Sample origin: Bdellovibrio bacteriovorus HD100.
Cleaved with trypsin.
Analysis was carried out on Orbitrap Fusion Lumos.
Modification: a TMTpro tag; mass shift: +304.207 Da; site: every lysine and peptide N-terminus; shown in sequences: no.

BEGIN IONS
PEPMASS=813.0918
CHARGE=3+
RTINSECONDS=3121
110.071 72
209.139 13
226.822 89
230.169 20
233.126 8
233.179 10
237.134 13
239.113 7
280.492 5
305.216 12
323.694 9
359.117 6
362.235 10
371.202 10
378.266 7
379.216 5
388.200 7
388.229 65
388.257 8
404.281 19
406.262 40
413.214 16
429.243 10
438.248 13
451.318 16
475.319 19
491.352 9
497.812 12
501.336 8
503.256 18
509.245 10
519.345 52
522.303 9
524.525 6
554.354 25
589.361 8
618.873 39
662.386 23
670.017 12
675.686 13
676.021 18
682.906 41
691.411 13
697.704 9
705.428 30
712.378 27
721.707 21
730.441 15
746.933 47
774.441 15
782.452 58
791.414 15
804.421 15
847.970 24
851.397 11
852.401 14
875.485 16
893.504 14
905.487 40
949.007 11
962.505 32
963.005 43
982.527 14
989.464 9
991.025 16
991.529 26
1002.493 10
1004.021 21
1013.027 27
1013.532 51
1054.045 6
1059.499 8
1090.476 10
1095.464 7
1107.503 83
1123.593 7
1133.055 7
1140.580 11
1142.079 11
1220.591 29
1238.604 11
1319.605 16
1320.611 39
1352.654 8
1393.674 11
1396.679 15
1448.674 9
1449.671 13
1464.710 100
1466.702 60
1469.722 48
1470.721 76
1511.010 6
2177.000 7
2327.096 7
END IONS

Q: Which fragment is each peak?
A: 413.214 -> y4, 497.812 -> b3 2+ +QKE, 554.354 -> b4 2+ +L, 618.873 -> b5 2+ +E, 682.906 -> b6 2+ +Q, 746.933 -> b7 2+ +Q, 782.452 -> b8 2+ +A, 847.970 -> b9 2+ +M, 905.487 -> b10 2+ +D, 962.505 -> b11 2+ +N, 1013.027 -> b12 2+ +T, 1004.021 -> b12-H2O 2+, 110.071 -> Imm-H, 305.216 -> cleaved tag, 963.005 -> b11 2+ M+1, 1013.532 -> b12 2+ M+1

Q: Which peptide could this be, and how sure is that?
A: QKELEQQAMDNTHVGT - high
Probable second peptide in the scan: TLPNYTEDNVR (2+), giving 388.229 -> y3, 503.256 -> y4, 519.345 -> b2, 730.441 -> b4, 893.504 -> b5, 1107.503 -> y9, 1123.593 -> b7, 1220.591 -> y10